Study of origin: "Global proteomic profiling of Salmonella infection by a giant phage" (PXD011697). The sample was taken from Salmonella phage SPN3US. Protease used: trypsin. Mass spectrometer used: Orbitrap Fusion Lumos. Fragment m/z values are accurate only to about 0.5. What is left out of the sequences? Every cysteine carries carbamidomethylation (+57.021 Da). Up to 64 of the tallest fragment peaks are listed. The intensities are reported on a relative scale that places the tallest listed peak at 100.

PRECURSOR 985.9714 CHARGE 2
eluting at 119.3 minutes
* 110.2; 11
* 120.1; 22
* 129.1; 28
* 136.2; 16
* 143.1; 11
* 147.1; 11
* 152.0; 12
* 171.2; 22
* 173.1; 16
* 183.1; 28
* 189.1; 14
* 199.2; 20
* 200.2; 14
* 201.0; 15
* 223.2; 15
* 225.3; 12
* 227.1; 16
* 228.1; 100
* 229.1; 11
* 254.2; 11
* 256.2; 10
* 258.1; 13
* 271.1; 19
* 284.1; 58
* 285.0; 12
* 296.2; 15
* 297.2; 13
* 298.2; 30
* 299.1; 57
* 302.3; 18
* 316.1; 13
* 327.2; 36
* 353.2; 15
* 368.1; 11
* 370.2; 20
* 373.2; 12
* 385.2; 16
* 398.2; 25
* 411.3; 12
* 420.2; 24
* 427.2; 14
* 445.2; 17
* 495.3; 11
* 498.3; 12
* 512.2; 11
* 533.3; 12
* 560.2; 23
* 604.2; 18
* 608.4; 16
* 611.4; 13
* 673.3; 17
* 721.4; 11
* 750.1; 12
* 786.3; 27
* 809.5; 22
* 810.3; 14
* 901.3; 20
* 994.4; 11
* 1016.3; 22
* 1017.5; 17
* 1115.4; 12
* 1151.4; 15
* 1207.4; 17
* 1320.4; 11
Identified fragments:
y2	223.2
y5	560.2
y6	673.3
y7	786.3
y8	901.3
y9	1016.3
y10	1115.4
b2	129.1
b3	228.1
b4	327.2
b5	398.2
a4	299.1
a5	370.2
immonium F	120.1
y9 13C	1017.5
Suggested sequence: AGVVASQDQVDDLLDSLGF + a sodium ion in place of a proton (+21.982 Da) (site open) - 90%
Observed mass: 1969.928 Da